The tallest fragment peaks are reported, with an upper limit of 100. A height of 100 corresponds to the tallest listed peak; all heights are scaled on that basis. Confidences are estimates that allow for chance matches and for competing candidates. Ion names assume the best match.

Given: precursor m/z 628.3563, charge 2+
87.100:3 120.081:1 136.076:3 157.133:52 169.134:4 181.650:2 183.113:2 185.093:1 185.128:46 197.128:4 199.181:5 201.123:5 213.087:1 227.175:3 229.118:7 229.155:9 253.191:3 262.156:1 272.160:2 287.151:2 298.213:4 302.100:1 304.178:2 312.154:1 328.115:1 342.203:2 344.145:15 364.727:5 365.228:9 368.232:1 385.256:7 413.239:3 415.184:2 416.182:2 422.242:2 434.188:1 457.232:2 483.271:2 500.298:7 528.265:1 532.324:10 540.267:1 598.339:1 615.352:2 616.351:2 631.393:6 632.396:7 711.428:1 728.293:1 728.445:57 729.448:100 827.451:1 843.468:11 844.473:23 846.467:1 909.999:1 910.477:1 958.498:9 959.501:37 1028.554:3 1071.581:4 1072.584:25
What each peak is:
229.155,y2 +PL
385.256,y3 +R
532.324,y4 +F
631.393,y5 +V
728.445,y6 +P
364.727,y6 2+
843.468,y7 +D
422.242,y7 2+
958.498,y8 +D
1071.581,y9 +L
185.128,b2 +AL
298.213,b3 +L
413.239,b4 +D
528.265,b5 +D
368.232,y3-NH3
157.133,a2
169.134,int(PV-CO)
185.093,int(DP-CO)
197.128,int(PV)
199.181,int(LL-CO)
201.123,int(LD-CO)
213.087,int(DP)
227.175,int(LL)
229.118,int(LD)
304.178,int(FR)
312.154,int(DPV)
328.115,int(DDP)
342.203,int(LLD)
344.145,int(LDD)
457.232,int(LLDD)
500.298,int(PVFR)
120.081,imm. F
Best hit: ALLDDPVFRPL, 0.99
Mods: none; Formula: C59H94N14O16; Explained intensity: 54%; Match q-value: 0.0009; Neutral mass: 1254.698 Da

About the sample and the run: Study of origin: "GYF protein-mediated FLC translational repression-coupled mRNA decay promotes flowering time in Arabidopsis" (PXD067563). Origin (species): Arabidopsis thaliana. Sample conditions: material: seedlings; time: 1 week old; genotype: gyf-1 complemented with pGYF1-GYF1-GFP; treatment: GFP-Trap pull-down; extract: GFP-Trap immunoprecipitate, on-bead digest. Protein cleavage by trypsin. Instrument used: Orbitrap Eclipse. Fragmentation used: HCD.